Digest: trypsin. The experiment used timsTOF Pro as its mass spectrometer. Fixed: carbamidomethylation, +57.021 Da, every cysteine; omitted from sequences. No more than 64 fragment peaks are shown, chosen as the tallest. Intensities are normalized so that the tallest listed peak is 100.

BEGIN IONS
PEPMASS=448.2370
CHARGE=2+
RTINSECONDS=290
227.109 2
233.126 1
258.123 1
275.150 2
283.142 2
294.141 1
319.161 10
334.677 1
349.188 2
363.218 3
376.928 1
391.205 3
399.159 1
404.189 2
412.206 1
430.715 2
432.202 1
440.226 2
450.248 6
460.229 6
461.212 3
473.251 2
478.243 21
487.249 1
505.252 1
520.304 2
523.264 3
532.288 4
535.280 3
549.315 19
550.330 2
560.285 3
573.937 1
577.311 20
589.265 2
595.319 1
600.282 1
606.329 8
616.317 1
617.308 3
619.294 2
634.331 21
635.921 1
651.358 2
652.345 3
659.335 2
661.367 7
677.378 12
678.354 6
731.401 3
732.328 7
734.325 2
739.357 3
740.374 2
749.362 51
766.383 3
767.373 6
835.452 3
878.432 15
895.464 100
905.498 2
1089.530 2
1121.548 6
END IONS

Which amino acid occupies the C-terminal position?
Lysine (K).

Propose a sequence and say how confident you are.
RYASVGDK - 99%

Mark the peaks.
y3: 319.161
y5: 505.252
y7: 739.357
b3: 391.205
b4: 478.243
b5: 577.311
b6: 634.331
b7: 749.362
y5-18: 487.249
b4-18: 460.229
b4-17: 461.212
b5-17: 560.285
b6-18: 616.317
b6-17: 617.308
b7-17: 732.328
a3: 363.218
a4: 450.248
a5: 549.315
parent: 895.464

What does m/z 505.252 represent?
m/z: 505.252 | Ion: y5 | Description: the last 5 residues (SVGDK), charge 1+

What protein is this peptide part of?
Large ribosomal subunit protein uL14 (rplN, A5FMZ0), residues 31 to 38.